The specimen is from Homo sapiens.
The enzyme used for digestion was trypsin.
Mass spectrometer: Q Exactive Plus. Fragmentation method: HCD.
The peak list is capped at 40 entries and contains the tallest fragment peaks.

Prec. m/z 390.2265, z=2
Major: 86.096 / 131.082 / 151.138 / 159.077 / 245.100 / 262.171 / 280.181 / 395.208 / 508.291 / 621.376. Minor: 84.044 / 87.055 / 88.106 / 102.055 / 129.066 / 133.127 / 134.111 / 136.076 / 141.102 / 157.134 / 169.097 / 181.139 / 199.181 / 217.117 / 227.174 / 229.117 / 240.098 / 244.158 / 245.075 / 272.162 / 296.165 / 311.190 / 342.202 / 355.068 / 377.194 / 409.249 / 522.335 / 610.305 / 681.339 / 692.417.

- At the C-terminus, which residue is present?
  Lysine, symbol K.

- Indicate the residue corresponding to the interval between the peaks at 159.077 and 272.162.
  Taking the difference yields 113.085, in agreement with leucine or isoleucine (L/I), residue mass 113.084.

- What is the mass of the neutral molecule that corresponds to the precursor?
  (m/z − 1.00728) × 2 = 778.438 Da.

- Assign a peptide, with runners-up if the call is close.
    SALLDEK(+4), probability 0.99

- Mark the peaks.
  151.138 y1, 280.181 y2, 395.208 y3, 508.291 y4, 621.376 y5, 311.190 y5^2, 692.417 y6, 159.077 b2, 272.162 b3, 133.127 y1-18, 134.111 y1-17, 262.171 y2-18, 377.194 y3-18, 131.082 a2, 199.181 LL-28 internal, 227.174 LL internal, 229.117 LD internal, 245.075 DE internal, 342.202 LLD internal, 84.044 imm(E-18), 86.096 imm(L/I), 102.055 imm(E)

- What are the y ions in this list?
  y1, y2, y3, y4, y5 and y6.

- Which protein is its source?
  Glutaredoxin-related protein 5, mitochondrial (GLRX5, Q86SX6), residues 145 to 151 (other genes whose proteins hold it: 1).

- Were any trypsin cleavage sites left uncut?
  No, none.